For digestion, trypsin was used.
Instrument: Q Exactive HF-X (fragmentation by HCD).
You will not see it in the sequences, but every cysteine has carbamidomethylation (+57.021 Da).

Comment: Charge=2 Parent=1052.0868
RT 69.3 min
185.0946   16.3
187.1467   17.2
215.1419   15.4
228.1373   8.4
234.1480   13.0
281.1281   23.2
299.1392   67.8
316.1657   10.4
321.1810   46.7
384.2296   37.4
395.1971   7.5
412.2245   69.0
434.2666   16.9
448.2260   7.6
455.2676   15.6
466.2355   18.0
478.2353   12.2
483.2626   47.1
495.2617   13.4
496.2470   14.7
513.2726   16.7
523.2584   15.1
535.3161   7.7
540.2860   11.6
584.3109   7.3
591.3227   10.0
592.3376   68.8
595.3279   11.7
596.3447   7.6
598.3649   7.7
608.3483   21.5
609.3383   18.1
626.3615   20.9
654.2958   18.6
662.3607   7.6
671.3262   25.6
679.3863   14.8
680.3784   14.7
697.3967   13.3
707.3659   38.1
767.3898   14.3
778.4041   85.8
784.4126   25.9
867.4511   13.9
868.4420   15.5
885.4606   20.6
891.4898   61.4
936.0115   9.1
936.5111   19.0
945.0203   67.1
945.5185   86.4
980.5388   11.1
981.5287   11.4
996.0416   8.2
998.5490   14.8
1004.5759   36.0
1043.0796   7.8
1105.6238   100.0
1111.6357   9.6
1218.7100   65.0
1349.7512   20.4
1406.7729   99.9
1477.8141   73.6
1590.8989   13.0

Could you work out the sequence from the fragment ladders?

The 2+ precursor ion, m/z 1052.0868, has neutral mass 2102.159 Da.

y series, read from the C-terminus, starting from water plus a proton (19.018):
y2 234.1480: +215.1302 = a mass that would fit K + S
y3 321.1810: +87.0330 = S
y4 434.2666: +113.0856 = L/I
y5 535.3161: +101.0495 = T
y6 592.3376: +57.0215 = G
y7 707.3659: +115.0283 = D
y8 778.4041: +71.0382 = A
y9 891.4898: +113.0857 = L/I
y10 1004.5759: +113.0861 = L/I
y11 1105.6238: +101.0479 = T
y12 1218.7100: +113.0862 = L/I
y13 1349.7512: +131.0412 = M
y14 1406.7729: +57.0217 = G
y15 1477.8141: +71.0412 = A
y16 1590.8989: +113.0848 = L/I
Difference between MH+ and the last y ion: 512.27 = a stretch that the mass alone does not identify

b-ion ladder, read starting at the N-terminus, from a single proton (1.007):
b2 215.1419: +214.1346 = a mass that would fit L/I + T
b 513.2726: +298.1307 = a stretch that the mass alone does not identify
b 626.3615: +113.0889 = L/I
b 697.3967: +71.0352 = A
b 885.4606: +188.0639 = a mass that would fit G + M, or S + T
b 998.5490: +113.0884 = L/I

These singly charged ions give only part of the sequence: [gap 214.1346][gap 298.1307]LAGMLTLLADGTLS[gap 215.1302]. Leu and Ile weigh the same, so both are written L.

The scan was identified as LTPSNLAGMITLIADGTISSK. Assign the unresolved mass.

214.1346 Da is LT, whose residues add up to 214.132.
298.1307 Da is PSN, whose residues add up to 298.128.
215.1302 Da is SK, whose residues add up to 215.127.
The peptide's calculated mass is 2102.129 Da.

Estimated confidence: 99%
Peak assignments: 234.1480 [y2], 321.1810 [y3], 434.2666 [y4], 535.3161 [y5], 592.3376 [y6], 707.3659 [y7], 778.4041 [y8], 891.4898 [y9], 1004.5759 [y10], 1105.6238 [y11], 1218.7100 [y12], 1349.7512 [y13], 1406.7729 [y14], 1477.8141 [y15], 1590.8989 [y16], 945.0203 [y19²⁺], 215.1419 [b2], 513.2726 [b5], 626.3615 [b6], 697.3967 [b7], 885.4606 [b9], 998.5490 [b10], 936.0115 [y19-H2O²⁺], 936.5111 [y19-NH3²⁺], 495.2617 [b5-H2O], 496.2470 [b5-NH3], 608.3483 [b6-H2O], 609.3383 [b6-NH3], 679.3863 [b7-H2O], 867.4511 [b9-H2O], 868.4420 [b9-NH3], 980.5388 [b10-H2O], 981.5287 [b10-NH3], 187.1467 [a2], 598.3649 [a6], 1043.0796 [precursor-H2O²⁺], 185.0946 [int PS], 228.1373 [int NL], 281.1281 [int PSN-H2O], 299.1392 [int PSN], 412.2245 [int PSNL], 483.2626 [int PSNLA], 540.2860 [int PSNLAG], 945.5185 [y19²⁺ 13C]